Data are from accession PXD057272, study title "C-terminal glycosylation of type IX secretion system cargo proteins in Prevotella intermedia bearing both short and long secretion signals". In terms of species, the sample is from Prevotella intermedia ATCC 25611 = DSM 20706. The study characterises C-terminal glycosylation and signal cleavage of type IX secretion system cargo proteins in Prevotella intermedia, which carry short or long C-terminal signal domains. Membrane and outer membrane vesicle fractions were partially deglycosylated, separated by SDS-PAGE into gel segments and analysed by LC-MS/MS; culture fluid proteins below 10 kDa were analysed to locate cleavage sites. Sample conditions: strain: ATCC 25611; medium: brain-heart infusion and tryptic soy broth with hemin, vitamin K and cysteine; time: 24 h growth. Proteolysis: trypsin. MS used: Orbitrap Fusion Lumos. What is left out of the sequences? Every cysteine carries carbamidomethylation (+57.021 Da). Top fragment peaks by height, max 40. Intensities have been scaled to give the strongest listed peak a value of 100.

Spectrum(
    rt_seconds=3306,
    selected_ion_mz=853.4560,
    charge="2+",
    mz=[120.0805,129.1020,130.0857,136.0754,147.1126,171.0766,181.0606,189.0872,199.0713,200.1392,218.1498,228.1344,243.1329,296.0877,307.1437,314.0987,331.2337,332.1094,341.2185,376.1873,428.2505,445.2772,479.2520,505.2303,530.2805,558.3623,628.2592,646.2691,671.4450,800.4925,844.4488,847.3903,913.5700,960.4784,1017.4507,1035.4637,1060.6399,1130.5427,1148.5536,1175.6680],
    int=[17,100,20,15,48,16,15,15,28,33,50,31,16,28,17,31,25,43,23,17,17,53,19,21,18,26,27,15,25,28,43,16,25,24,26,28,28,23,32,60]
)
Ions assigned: 147.1126 = y1, 218.1498 = y2, 331.2337 = y3, 445.2772 = y4, 558.3623 = y5, 671.4450 = y6, 800.4925 = y7, 913.5700 = y8, 1060.6399 = y9, 1175.6680 = y10, 332.1094 = b3, 646.2691 = b6, 1035.4637 = b9, 1148.5536 = b10, 129.1020 = y1-H2O, 130.0857 = y1-NH3, 200.1392 = y2-H2O, 428.2505 = y4-NH3, 199.0713 = b2-H2O, 314.0987 = b3-H2O, 628.2592 = b6-H2O, 1017.4507 = b9-H2O, 1130.5427 = b10-H2O, 189.0872 = a2, 844.4488 = prec-H2O²⁺, 228.1344 = internal-IN, 243.1329 = internal-LE, 341.2185 = internal-IIN, 376.1873 = internal-DFL, 505.2303 = internal-DFLE, 120.0805 = immonium F
Likeliest peptide: (ac)-SSDAKDFLEIINLAK
Estimated probability: 90%
Mods: acetylation on the N-terminus | Molecular formula: C76H124N18O26 | Monoisotopic mass: 1704.8934 Da | Mass error: +2.4 ppm | Matched intensity: 85% | Precursor neutral mass: 1704.897 Da | Order taken from the database: S1-D3, A4-K5